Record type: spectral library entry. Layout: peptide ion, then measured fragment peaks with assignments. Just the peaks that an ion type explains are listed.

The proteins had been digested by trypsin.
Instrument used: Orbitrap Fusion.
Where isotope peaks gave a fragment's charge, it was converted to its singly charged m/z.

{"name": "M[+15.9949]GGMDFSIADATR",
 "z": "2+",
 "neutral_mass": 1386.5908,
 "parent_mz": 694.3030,
 "mz_array": [120.081,141.067,175.119,205.065,262.086,347.205,533.271,646.348,733.380,880.451,995.475],
 "intensity_array": [10000,2945,3349,5249,8298,3433,3737,5429,4675,3893,5979],
 "ion": ["imm(F)","b(2)-CH4SO","y(1)","b(2)","b(3)","y(3)","y(5)","y(6)","y(7)","y(8)","y(9)"]}
ID confidence: 0.98

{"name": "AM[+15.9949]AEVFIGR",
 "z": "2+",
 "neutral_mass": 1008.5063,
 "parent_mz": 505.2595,
 "mz_array": [120.081,155.082,175.119,191.084,219.080,232.141,290.118,300.156,345.225,419.156,473.259,492.294,591.364,702.389,720.404,791.441],
 "intensity_array": [4053,2628,1417,703,3561,1194,1063,700,720,338,892,3181,3666,587,2264,10000],
 "ion": ["imm(F)","b(2)-CH4SO","y(1)","a(2)","b(2)","y(2)","b(3)","internal AEV","y(3)","b(4)","prec-CH4SO^2","y(4)","y(5)","y(6)-H2O","y(6)","y(7)"]}
ID confidence: 0.99

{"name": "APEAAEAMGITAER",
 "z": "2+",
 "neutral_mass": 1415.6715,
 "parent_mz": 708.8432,
 "mz_array": [102.056,141.102,169.098,175.120,199.109,201.087,227.102,298.139,369.177,440.212,476.248,569.255,646.354,777.386,848.430,977.475,1048.496,1119.534],
 "intensity_array": [1158,7035,6631,6096,910,3491,3201,10000,4207,1021,1894,1753,5669,5314,8194,5723,6721,6968],
 "ion": ["imm(E)","a(2)","b(2)","y(1)","internal PE-CO","internal EA","internal PE","b(3)","b(4)","b(5)","y(4)","b(6)","y(6)","y(7)","y(8)","y(9)","y(10)","y(11)"]}
ID confidence: 0.99